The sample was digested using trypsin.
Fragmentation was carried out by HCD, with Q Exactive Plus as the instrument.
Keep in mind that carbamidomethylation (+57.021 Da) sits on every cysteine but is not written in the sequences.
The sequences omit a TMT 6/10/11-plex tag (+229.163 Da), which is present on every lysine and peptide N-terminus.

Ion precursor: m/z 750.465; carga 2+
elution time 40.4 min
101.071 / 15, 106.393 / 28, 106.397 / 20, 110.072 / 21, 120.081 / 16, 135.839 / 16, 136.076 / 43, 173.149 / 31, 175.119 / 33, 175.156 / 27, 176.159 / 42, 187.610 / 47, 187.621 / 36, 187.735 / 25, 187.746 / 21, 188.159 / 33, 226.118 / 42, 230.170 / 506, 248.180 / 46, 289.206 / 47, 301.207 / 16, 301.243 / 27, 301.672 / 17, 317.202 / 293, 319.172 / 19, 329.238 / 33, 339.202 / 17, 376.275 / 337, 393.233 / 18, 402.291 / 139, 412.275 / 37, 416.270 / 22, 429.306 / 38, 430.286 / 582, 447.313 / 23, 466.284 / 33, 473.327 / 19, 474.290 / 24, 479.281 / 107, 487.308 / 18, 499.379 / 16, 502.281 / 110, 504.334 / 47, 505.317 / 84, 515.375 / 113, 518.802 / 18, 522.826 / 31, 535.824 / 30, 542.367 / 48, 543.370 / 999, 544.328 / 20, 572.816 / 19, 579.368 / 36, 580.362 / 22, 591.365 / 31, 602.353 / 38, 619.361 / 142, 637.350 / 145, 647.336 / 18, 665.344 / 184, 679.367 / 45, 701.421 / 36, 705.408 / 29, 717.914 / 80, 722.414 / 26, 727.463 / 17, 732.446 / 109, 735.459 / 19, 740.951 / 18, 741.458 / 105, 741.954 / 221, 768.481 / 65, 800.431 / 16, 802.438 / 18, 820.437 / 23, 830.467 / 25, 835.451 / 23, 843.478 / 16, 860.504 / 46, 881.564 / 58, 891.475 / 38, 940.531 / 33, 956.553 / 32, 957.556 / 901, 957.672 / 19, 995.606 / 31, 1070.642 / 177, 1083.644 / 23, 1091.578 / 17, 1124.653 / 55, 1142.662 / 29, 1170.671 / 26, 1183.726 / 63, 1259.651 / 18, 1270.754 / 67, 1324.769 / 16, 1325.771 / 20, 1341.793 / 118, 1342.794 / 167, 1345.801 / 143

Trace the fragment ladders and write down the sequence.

The neutral mass of the precursor (m/z 750.465, 2+) is 1498.915 Da.

y-ion ladder, read starting at the C-terminus, from H2O plus a proton (19.018):
y1 376.275: +357.257 = K(+229.16)
y2 505.317: +129.042 = E
y3 619.361: +114.044 = N
y4 732.446: +113.085 = L/I
y5 860.504: +128.058 = Q
y6 957.556: +97.052 = P
y7 1070.642: +113.086 = L/I
y8 1183.726: +113.084 = L/I
MH+ - last y ion: 316.20 = S with the terminal +229.16

b series (read from the N-terminus; start 1.007, a proton):
b1 317.202: +316.195 = S with the terminal +229.16
b2 430.286: +113.084 = L/I
b3 543.370: +113.084 = L/I
b5 768.481: +225.111 = a gap consistent with P + Q
b6 881.564: +113.083 = L/I
b7 995.606: +114.042 = N
b8 1124.653: +129.047 = E
How far from the last b ion to MH+ minus water? 357.26 = K(+229.16)

It matches SILPQLNEK, which is 1498.912 Da by calculation. The masses do not tell L from I, so that choice is not read from the ladders.

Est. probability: 0.99
Peak labels:
101.071  imm. Q
226.118  int(PQ)
230.170  whole tag
289.206  a1
317.202  b1
339.202  int(LPQ)
376.275  y1
402.291  a2
412.275  b2-H2O
430.286  b2
479.281  y6^2+
487.308  y2-H2O
505.317  y2
515.375  a3
535.824  y7^2+
543.370  b3
619.361  y3
732.446  y4
741.458  prec-H2O^2+
741.954  prec-NH3^2+
768.481  b5
843.478  y5-NH3
860.504  y5
881.564  b6
940.531  y6-NH3
957.556  y6
995.606  b7
1070.642  y7
1124.653  b8
1183.726  y8